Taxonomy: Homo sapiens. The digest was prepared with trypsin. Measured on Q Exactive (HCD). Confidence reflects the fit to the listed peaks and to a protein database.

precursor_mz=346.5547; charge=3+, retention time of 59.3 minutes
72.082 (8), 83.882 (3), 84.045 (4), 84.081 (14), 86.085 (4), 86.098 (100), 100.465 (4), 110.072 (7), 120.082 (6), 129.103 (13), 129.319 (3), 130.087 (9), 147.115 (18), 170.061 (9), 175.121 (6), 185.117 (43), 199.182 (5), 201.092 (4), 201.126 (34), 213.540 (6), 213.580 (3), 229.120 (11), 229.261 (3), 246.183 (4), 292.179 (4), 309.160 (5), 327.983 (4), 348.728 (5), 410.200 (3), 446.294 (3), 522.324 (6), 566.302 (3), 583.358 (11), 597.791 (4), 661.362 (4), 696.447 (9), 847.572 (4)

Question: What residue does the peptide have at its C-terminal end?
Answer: Residue: lysine (K).

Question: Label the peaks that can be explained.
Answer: imm(V) 72.082, imm(K-NH3) 84.081, imm(L/I) 86.098, imm(H) 110.072, y1-H2O 129.103, y1-NH3 130.087, y1 147.115, a2 201.126, b2 229.120, y2 246.183, y5^2 292.179, y6^2 348.728, y4 446.294, y5 583.358, b6-H2O 661.362, y6 696.447

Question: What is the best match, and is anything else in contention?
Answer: IDILHSIVK
Certainty: very strong, 99%
Other contenders: none

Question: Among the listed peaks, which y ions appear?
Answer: y1, y2, y4, y5 and y6.

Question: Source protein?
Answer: 26S proteasome non-ATPase regulatory subunit 11 (PSMD11, O00231), residues 24 to 32.